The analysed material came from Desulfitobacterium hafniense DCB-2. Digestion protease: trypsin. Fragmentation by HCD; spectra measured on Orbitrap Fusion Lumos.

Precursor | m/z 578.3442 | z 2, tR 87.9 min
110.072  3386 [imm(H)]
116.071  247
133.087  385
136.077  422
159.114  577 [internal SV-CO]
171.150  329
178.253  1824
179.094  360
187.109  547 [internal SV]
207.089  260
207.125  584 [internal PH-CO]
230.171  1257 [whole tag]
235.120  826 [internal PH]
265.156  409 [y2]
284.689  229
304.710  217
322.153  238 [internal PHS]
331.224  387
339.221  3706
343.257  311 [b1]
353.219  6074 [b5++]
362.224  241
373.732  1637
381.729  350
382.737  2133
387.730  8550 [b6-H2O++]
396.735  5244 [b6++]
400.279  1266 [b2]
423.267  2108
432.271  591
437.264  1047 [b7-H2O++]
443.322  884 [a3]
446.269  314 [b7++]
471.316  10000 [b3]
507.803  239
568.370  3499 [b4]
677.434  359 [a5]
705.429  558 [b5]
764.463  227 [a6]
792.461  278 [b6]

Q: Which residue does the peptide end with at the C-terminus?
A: That is phenylalanine (F).

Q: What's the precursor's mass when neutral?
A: (m/z − 1.00728) × 2 = 1154.674 Da.

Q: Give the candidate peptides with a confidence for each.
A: [TMT6plex]-IGAPHSVVF
ID confidence: firm